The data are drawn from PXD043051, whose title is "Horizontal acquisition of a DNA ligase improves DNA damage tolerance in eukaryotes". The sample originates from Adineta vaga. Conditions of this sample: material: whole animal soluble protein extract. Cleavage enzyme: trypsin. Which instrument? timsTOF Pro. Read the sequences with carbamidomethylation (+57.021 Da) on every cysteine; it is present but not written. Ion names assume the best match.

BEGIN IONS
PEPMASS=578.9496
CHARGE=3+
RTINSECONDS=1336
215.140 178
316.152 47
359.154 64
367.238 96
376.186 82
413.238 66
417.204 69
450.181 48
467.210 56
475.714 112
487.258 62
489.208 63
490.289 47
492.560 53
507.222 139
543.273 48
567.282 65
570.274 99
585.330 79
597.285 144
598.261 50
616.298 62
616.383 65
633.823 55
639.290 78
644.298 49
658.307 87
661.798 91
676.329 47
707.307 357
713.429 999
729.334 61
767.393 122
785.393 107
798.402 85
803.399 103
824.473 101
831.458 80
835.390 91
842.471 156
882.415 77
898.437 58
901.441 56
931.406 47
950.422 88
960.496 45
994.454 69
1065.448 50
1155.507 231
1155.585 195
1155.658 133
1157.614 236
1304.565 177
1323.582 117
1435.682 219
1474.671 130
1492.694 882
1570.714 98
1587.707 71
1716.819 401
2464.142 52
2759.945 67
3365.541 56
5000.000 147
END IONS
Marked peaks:
y3 +NDK: 376.186
y4 +M: 507.222
y6 +EA: 707.307
y7 +K: 835.390
y8 +D: 950.422
y8^2+: 475.714
y9 +D: 1065.448
y10^2+ +K: 597.285
y11^2+ +E: 661.798
y12 +L: 1435.682
y13 +G: 1492.694
y14^2+ +L: 803.399
b4: 413.238
b7 +EKD: 785.393
y3-NH3: 359.154
y4-H2O: 489.208
y8-NH3^2+: 467.210
y11-H2O: 1304.565
y13-H2O: 1474.671
b7-H2O: 767.393
b8-H2O: 882.415
b10-H2O^2+: 570.274
b14-H2O: 1570.714
a2: 215.140
Best match: ELGLEKDDKEAMNDK [99%]
Precursor mass error: +7.4 ppm | Matched intensity: 44% | Bonds covered: 11 of 14 | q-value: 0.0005